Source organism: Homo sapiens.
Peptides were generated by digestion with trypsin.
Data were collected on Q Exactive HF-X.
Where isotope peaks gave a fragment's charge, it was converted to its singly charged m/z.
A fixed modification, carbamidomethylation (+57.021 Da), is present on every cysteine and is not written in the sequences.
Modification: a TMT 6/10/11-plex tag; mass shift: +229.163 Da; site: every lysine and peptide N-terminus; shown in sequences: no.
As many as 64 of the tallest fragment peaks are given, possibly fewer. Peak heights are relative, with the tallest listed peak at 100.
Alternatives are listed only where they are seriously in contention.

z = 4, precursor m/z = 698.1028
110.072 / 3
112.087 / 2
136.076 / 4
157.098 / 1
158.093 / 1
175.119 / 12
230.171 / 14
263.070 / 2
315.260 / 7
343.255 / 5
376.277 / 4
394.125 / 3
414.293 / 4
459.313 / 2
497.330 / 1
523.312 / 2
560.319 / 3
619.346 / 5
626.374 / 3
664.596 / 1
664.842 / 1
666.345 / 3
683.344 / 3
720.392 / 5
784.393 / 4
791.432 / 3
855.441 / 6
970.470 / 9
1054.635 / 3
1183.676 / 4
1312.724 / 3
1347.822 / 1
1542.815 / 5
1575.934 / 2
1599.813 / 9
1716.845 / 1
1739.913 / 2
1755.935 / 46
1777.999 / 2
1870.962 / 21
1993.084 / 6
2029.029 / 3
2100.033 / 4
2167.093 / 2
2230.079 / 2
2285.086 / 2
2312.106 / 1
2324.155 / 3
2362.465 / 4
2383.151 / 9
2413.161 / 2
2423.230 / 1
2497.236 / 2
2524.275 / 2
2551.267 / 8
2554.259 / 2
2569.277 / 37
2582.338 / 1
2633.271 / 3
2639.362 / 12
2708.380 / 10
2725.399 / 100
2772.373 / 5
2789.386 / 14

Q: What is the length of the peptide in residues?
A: A total of 20 residues.

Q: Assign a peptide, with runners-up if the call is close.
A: IAM[+15.9949]ENDDGRTEEEKHSAVQR, probability 99%

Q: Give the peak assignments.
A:
1755.94: y13
1870.96: y14
2789.39: prec
230.17: intact tag
175.12: y1
970.47: b7-64
2383.15: y19-64
315.26: a1
855.44: b6-64
1542.82: y11
343.26: b1
414.29: b2
1183.68: y8
2100.03: y16
560.32: y5
1054.64: y7
110.07: Imm-H
2029.03: b14-64
2324.16: b17-64
1312.72: y9
626.37: b4-64
2230.08: b15
112.09: Imm-R-17
497.33: b3-64
158.09: y1-17
2312.11: y18-64
2423.23: b18-64

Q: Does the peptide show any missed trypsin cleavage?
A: 2, located after R9 and K14.

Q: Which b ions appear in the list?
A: b1, b2 and b15.

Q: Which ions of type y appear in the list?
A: y1, y5, y7, y8, y9, y11, y13, y14 and y16.

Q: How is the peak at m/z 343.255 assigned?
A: Identity of m/z 343.255: b1 - the first residue (I), charge 1+.